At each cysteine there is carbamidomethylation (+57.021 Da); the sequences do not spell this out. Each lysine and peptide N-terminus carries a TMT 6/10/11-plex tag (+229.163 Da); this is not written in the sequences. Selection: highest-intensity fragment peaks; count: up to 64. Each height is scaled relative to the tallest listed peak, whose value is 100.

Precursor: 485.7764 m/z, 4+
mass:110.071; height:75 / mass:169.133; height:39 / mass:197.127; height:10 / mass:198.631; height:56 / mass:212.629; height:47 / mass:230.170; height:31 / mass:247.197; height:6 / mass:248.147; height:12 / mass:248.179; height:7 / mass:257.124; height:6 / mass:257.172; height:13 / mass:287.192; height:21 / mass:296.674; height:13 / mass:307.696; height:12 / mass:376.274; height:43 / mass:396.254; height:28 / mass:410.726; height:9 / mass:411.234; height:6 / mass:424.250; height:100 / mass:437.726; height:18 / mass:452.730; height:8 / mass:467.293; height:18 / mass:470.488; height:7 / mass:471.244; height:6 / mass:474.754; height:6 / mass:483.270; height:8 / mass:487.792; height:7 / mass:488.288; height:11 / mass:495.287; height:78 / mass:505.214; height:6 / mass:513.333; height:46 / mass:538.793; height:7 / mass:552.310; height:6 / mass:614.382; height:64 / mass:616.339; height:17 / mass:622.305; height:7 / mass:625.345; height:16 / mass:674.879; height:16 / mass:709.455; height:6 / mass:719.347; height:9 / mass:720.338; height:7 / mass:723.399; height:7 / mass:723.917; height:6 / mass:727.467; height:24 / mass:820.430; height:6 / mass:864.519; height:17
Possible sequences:
  GHAPVEQQHITHK	99%
Chemical formula: C80[13C]8H140N24[15N]2O23
Backbone bonds with an ion: 12 of 12
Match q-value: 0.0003
Source protein: VWFA and cache domain-containing protein 1 (CACHD1, Q5VU97)
Order taken from the database: none
What each peak is:
mz,ion
376.274,y1
513.333,y2
257.172,y2(2+)
614.382,y3
307.696,y3(2+)
727.467,y4
864.519,y5
625.345,y8(2+)
674.879,y9(2+)
723.399,y10(2+)
287.192,b1
424.250,b2
212.629,b2(2+)
495.287,b3
248.147,b3(2+)
296.674,b4(2+)
410.726,b6(2+)
474.754,b7(2+)
538.793,b8(2+)
709.455,y4-H2O
487.792,y6-H2O(2+)
488.288,y6-NH3(2+)
552.310,y7-NH3(2+)
616.339,y8-H2O(2+)
396.254,a2
467.293,a3
169.133,PV-CO internal
197.127,PV internal
257.124,QQ internal
719.347,PVEQQH internal
110.071,imm. H
230.170,cleaved tag

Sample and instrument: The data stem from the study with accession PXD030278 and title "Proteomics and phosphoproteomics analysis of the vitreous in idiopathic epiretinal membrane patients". The sample was obtained from Homo sapiens. Sample conditions: material: vitreous humor. Digestion enzyme: trypsin. Instrument = Orbitrap Exploris 480; fragmentation = HCD.